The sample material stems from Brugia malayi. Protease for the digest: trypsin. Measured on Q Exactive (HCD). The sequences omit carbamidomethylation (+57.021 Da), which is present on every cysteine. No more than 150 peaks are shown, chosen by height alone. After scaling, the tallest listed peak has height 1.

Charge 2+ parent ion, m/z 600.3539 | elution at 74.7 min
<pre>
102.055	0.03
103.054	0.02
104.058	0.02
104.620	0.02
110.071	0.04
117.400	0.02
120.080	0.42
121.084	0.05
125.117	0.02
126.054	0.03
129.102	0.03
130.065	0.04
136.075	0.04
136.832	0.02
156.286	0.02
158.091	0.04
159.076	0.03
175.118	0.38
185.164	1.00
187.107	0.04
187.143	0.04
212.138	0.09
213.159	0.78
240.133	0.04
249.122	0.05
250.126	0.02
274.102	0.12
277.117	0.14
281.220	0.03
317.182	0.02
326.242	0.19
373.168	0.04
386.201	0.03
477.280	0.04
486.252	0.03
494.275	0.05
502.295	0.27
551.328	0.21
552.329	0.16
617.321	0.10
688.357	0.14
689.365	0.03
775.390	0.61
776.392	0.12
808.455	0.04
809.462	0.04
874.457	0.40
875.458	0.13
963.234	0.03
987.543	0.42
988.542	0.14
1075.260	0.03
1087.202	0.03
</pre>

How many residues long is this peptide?
11 amino acid residues.

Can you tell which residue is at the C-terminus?
Residue: arginine (R).

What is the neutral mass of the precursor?
1198.693 Da, found by subtracting 1.00728 from the m/z and multiplying the difference by 2.

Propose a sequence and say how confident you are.
LVIVSADVIDR (0.99)

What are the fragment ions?
- y(1), 175.118
- y(4), 502.295
- y(5), 617.321
- y(6), 688.357
- y(7), 775.390
- y(8), 874.457
- y(9), 987.543
- y(9)++, 494.275
- b(2), 213.159
- b(3), 326.242
- y(1)-NH3, 158.091
- y(3)-NH3, 386.201
- a(2), 185.164
- internal SA, 159.076
- internal VS, 187.107
- internal SAD, 274.102
- internal VSAD, 373.168
- y(6) M+1, 689.365
- y(7) M+1, 776.392
- y(8) M+1, 875.458
- y(9) M+1, 988.542

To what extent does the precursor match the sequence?
Expected m/z 600.3533; deviation +0.9 ppm.

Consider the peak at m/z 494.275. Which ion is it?
That's y(9)++ at m/z 494.275, in other words the last 9 residues (IVSADVIDR), charge 2+.

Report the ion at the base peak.
That's a(2) at m/z 185.164, in other words the first 2 residues (LV), charge 1+, minus CO.

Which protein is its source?
Immunoglobulin I-set domain containing protein (Bm2092, A0A4E9FFJ6), residues 2410 to 2420; it is shared, with other genes numbering 1.